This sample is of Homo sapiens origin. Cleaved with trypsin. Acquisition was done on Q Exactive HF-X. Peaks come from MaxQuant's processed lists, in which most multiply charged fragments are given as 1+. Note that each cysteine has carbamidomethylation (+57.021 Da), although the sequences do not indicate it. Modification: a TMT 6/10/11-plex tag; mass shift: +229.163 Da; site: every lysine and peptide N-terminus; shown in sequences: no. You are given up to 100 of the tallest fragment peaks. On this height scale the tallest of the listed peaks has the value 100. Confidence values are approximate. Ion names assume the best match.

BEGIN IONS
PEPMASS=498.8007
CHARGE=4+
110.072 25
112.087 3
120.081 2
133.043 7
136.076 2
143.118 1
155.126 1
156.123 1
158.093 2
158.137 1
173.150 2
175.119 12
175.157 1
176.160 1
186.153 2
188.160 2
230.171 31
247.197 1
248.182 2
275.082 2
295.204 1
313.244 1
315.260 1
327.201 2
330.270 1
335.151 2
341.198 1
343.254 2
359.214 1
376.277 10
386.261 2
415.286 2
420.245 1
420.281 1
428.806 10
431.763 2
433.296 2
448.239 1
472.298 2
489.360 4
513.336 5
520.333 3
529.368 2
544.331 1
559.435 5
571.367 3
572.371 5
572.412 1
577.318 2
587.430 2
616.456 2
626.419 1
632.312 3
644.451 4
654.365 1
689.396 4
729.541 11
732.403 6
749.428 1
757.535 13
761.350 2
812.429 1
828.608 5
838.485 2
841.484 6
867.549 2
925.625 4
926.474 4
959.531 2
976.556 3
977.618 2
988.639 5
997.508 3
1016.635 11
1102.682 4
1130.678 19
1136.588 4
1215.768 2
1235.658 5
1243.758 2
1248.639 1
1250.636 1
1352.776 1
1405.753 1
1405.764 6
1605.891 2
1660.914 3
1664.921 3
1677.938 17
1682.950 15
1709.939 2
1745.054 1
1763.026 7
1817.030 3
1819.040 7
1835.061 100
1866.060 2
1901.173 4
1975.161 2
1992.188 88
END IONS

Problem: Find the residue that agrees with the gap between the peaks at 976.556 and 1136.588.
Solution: Spacing 160.032 -> cysteine (C) with carbamidomethylation, residue mass 160.031.

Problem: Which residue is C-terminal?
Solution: Arginine, i.e. R.

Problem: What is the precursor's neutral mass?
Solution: By the relation M = (m/z − 1.00728) × 4, M is 1991.174 Da.

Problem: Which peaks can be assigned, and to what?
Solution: 112.087: immonium R-NH3, 133.043: immonium C(cam), 158.093: y1-NH3+, 175.119: y1+, 230.171: intact tag, 295.204: y3++, 428.806: b4++, 431.763: y5++, 559.435: a1+, 572.371: y3-NH3+, 587.430: b1+, 616.456: a2+, 644.451: b2+, 729.541: a3+, 732.403: y4-NH3+, 749.428: y4+, 757.535: b3+, 959.531: y6-NH3+, 976.556: y6+, 988.639: a5+, 1016.635: b5+, 1102.682: a6+, 1130.678: b6+, 1136.588: y7+, 1215.768: a7+, 1235.658: y8+, 1243.758: b7+, 1405.764: y10+, 1992.188: p+

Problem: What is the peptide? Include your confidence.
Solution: KGIVCNLCGKR 0.99

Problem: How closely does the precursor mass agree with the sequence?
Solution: Error in ppm: -0.2 (calculated m/z 498.8008).

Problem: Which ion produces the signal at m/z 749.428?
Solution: m/z 749.428, ion y4+, the last 4 residues (CGKR), charge 1+.

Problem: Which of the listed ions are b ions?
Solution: b1, b2, b3, b4, b5, b6 and b7.